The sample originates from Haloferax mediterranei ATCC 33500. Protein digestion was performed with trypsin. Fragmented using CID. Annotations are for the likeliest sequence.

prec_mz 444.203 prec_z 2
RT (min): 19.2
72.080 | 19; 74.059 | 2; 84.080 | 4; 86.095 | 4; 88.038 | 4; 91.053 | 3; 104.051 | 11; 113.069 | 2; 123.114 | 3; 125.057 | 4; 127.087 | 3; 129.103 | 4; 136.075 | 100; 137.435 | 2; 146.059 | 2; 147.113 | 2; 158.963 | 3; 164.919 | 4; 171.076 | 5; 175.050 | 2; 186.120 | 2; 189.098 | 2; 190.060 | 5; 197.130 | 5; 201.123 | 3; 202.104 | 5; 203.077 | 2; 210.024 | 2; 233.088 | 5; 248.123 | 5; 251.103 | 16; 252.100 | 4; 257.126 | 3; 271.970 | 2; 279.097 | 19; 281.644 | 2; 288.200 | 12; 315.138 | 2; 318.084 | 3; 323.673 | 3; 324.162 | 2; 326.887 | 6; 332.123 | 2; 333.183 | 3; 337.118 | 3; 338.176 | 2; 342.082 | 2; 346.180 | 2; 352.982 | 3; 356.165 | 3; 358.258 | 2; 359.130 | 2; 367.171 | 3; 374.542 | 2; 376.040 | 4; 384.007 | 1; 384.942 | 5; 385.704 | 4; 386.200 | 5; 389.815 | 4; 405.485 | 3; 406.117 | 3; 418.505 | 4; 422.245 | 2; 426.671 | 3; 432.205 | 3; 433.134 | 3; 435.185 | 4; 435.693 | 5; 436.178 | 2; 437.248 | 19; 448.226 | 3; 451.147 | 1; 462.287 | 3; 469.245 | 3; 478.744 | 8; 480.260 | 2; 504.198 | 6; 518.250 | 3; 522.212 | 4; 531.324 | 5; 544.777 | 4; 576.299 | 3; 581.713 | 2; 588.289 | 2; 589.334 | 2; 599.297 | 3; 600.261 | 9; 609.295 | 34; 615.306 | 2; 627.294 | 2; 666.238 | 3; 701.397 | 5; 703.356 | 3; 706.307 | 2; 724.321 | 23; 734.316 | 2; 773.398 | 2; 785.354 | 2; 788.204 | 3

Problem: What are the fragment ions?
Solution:
72.080 → imm(V)
88.038 → imm(D)
136.075 → imm(Y)
251.103 → a2
279.097 → b2
338.176 → y2
433.134 → b4-18
435.185 → p-18^2
437.248 → y3
451.147 → b4
609.295 → y5
706.307 → y6-18
724.321 → y6

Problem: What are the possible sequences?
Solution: YDGDVYR
Estimated confidence: fairly confident
Lower-ranked matches: none in contention

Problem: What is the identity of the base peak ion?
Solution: m/z 136.075 is due to imm(Y), that is, the immonium ion of tyrosine.

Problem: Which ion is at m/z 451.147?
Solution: The peak at m/z 451.147 belongs to b4, i.e. the first 4 residues (YDGD), charge 1+.

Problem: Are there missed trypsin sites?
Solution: Zero.